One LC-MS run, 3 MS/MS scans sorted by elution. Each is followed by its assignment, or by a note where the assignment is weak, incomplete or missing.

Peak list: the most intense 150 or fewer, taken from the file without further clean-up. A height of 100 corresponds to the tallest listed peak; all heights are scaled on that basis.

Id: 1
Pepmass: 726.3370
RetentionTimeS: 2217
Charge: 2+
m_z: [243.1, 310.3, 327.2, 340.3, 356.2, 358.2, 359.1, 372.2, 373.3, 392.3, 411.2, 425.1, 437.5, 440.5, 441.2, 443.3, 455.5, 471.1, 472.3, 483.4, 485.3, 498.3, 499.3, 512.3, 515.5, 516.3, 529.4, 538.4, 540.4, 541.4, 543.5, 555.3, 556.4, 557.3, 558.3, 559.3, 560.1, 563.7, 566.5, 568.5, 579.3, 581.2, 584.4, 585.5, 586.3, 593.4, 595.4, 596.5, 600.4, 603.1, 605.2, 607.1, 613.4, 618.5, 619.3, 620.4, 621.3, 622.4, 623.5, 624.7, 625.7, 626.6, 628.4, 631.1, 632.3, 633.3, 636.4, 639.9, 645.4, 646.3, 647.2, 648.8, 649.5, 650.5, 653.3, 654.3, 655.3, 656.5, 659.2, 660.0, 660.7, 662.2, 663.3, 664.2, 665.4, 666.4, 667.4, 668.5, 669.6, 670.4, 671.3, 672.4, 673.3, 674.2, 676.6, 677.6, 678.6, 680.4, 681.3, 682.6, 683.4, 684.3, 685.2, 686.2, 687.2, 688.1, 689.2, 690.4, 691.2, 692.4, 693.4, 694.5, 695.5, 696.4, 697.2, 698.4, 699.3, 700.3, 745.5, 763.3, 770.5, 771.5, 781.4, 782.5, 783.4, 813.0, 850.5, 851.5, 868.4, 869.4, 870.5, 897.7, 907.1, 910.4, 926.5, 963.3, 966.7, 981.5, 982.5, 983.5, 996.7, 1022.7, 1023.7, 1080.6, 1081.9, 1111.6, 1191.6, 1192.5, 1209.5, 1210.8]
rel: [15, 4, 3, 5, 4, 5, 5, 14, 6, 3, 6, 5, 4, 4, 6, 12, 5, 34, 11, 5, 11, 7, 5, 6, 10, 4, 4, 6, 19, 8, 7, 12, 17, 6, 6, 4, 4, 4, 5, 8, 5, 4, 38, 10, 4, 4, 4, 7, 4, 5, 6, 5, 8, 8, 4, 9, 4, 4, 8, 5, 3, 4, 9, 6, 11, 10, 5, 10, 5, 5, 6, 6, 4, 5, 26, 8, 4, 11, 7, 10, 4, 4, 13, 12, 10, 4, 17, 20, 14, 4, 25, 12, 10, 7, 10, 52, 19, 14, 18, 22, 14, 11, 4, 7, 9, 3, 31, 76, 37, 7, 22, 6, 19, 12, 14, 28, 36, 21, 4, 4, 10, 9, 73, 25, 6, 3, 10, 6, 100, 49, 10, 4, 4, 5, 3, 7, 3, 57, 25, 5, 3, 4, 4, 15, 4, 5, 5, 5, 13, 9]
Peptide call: IEEVLSPEGS[Phospho]PSK
Assignment confidence: more likely than not
Runners-up: IEEVLSPEGSPS[Phospho]K [less likely]
Localization is not certain.
Observed mass: 1450.659 Da
Peak assignments (first sequence):
| m/z | ion |
|---|---|
| 243.1 | b2 |
| 372.2 | b3 |
| 443.3 | a4 |
| 471.1 | b4 |
| 472.3 | b4 isotope |
| 498.3 | y4 |
| 555.3 | y5 |
| 556.4 | a5 |
| 584.4 | b5 |
| 585.5 | b5 isotope |
| 653.3 | b6-H2O |
| 654.3 | b6-H2O isotope |
| 671.3 | b6 |
| 672.4 | b6 isotope |
| 677.6 | parent-H3PO4++ |
| 763.3 | y7-H2O |
| 770.5 | y8-H3PO4 |
| 781.4 | y7 |
| 782.5 | y7 isotope |
| 868.4 | y8 |
| 869.4 | y8 isotope |
| 981.5 | y9 |
| 1080.6 | y10 |
| 1111.6 | y11-H3PO4 |
| 1191.6 | y11-H2O |
| 1209.5 | y11 |

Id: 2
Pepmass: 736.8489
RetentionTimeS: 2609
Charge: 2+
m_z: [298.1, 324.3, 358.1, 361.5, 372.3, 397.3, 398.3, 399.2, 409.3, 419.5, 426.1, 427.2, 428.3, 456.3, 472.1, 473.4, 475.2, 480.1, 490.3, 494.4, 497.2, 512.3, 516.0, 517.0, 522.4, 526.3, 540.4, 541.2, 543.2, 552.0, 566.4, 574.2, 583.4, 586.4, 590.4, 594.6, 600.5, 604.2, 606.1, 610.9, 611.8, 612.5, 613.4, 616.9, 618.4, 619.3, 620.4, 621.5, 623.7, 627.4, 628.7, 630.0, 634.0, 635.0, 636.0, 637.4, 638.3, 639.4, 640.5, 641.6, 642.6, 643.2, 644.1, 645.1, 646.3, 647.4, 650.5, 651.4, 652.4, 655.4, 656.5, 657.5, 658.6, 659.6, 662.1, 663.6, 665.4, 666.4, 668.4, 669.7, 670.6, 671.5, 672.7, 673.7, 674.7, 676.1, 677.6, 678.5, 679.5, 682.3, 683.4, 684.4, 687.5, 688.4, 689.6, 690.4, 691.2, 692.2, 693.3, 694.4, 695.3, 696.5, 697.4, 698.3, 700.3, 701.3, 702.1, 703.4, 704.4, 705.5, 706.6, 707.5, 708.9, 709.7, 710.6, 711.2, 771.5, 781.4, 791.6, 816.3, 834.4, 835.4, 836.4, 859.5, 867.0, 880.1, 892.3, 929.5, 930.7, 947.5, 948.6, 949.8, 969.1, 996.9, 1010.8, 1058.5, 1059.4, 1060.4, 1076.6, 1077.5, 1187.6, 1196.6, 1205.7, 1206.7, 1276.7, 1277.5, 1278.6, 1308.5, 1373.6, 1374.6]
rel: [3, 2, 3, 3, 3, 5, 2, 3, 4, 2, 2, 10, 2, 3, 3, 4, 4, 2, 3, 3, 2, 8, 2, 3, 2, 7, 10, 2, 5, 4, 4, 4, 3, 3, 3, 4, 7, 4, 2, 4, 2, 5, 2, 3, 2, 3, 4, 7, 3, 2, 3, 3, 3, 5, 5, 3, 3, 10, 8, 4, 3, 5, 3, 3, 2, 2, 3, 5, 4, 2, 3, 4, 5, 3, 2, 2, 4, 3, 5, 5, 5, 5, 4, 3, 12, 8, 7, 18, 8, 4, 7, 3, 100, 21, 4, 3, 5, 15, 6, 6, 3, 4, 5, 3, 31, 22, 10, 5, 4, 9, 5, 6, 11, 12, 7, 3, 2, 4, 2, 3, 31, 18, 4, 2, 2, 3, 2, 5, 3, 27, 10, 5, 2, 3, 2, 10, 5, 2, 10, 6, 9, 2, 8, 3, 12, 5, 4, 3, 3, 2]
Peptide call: VPAEEITY[Phospho]ETLK
Assignment confidence: almost certain
Observed mass: 1471.683 Da
Peak assignments:
| m/z | ion |
|---|---|
| 397.3 | b4 |
| 526.3 | b5 |
| 639.4 | b6 |
| 678.5 | y11-H2O++ |
| 687.5 | y11++ |
| 834.4 | y6 |
| 835.4 | y6 isotope |
| 929.5 | y7-H2O |
| 930.7 | y7-H2O isotope |
| 947.5 | y7 |
| 948.6 | y7 isotope |
| 1058.5 | y8-H2O |
| 1076.6 | y8 |
| 1077.5 | y8 isotope |
| 1187.6 | y9-H2O |
| 1205.7 | y9 |
| 1206.7 | y9 isotope |
| 1276.7 | y10 |
| 1277.5 | y10 isotope |

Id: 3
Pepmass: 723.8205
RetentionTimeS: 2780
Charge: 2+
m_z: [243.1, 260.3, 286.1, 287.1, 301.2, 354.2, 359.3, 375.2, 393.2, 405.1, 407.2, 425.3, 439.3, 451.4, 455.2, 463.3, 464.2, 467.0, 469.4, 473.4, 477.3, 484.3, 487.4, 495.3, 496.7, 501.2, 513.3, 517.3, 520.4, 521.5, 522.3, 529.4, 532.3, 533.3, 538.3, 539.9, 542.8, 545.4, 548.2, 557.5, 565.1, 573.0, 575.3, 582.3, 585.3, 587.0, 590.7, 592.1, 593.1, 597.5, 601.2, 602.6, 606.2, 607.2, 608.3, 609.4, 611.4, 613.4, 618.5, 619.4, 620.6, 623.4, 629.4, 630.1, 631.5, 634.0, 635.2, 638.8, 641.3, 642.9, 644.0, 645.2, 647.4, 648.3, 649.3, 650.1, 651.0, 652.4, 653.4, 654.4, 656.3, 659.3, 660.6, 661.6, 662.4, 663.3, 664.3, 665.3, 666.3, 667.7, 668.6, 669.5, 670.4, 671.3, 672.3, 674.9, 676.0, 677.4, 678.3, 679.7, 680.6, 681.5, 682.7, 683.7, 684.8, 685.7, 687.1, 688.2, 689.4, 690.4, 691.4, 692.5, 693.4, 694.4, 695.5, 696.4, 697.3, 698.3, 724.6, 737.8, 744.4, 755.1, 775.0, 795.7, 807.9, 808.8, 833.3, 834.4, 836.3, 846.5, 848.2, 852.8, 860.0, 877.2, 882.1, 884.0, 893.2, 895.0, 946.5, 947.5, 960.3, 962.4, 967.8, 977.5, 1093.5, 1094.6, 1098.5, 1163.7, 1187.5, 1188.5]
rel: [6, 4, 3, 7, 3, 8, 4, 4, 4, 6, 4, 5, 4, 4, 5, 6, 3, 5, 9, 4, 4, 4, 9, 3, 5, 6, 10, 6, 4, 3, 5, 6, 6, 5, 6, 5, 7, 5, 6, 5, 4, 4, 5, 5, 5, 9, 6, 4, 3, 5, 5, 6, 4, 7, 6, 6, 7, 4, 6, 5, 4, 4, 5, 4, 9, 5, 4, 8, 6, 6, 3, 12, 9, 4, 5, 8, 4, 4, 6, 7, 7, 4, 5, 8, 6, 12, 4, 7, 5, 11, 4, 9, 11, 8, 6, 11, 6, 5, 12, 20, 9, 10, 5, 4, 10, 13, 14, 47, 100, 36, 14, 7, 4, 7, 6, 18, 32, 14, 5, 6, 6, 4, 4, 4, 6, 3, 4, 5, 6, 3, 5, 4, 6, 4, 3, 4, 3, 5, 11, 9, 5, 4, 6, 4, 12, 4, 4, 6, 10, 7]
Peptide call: [Gln->pyro-Glu]-QNQFY[Phospho]DTQVIK
Assignment confidence: more likely than not
Runners-up: [Gln->pyro-Glu]-QNQFYDT[Phospho]QVIK [less likely]
Localization is not certain.
Observed mass: 1445.626 Da
Peak assignments (first sequence):
| m/z | ion |
|---|---|
| 260.3 | y2 |
| 354.2 | b3 |
| 359.3 | y3 |
| 469.4 | y4-H2O |
| 487.4 | y4 |
| 501.2 | b4 |
| 946.5 | y7 |
| 960.3 | b7 |
| 1093.5 | y8 |
| 1094.6 | y8 isotope |
| 1187.5 | b9 |
| 1188.5 | b9 isotope |

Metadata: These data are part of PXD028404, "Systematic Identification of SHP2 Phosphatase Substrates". Species sampled: Homo sapiens. The study identifies direct substrates of the tyrosine phosphatase SHP2 (PTPN11) by combining three phosphoproteomic experiments in SHP2-knockout HEK293 cells re-expressing wild-type or substrate-trapping (C459S/D425A) SHP2 after EGF stimulation. The experiments are pull-down of the trapping mutant complex, global phosphotyrosine profiling, and an in vitro dephosphorylation assay of vanadate-released trapped substrates. DOK1 pull-downs were used for validation. Cleavage enzyme: trypsin. Measured on LTQ Orbitrap Velos (CID). The fragment scans are low resolution (about ±0.5 m/z).